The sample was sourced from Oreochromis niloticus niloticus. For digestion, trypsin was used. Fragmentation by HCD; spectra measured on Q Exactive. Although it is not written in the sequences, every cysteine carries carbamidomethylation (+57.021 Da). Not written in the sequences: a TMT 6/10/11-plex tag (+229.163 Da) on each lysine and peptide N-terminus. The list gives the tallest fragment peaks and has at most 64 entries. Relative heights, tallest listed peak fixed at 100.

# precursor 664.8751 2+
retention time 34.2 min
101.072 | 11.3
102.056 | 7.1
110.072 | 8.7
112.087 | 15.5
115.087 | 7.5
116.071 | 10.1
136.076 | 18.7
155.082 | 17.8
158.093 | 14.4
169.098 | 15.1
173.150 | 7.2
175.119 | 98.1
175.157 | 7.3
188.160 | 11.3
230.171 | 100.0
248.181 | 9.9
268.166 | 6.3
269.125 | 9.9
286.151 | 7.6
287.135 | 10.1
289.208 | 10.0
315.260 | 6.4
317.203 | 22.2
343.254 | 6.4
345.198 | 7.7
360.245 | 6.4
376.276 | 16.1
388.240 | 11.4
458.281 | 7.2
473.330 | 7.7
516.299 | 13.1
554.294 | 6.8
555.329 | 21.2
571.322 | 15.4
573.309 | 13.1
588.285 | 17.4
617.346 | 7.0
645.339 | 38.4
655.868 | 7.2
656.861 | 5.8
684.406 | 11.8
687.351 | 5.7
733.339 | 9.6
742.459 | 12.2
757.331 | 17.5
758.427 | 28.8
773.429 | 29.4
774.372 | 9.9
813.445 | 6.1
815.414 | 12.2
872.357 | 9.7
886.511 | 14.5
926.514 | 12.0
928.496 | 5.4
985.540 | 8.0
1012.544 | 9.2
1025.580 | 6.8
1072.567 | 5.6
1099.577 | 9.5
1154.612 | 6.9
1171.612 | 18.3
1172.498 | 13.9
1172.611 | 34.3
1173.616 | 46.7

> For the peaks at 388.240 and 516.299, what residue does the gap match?
The two peaks differ by 128.059; this matches glutamine (Q), residue mass 128.059.

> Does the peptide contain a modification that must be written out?
None to report.

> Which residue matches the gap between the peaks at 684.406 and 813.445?
Observed 129.039, residue mass 129.043, matched to glutamate (E).

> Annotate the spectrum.
230.171 whole tag, 175.119 y1, 645.339 b4, 758.427 b5, 317.203 b1, 112.087 imm. R-NH3, 571.322 y5, 158.093 y1-NH3, 516.299 b3, 926.514 b7, 684.406 y6, 388.240 b2, 101.072 imm. Q, 287.135 y2-NH3, 289.208 a1, 1012.544 y9, 286.151 y2-H2O, 655.868 p-H2O^2, 102.056 imm. E, 617.346 a4, 554.294 y5-NH3, 1025.580 b8, 360.245 a2, 268.166 int(PAV), 813.445 y7

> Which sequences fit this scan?
SAQELPAVER
How sure: 99%
Other contenders: none close

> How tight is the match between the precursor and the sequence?
Using the theoretical m/z of 664.8722, one obtains an error of +4.3 ppm.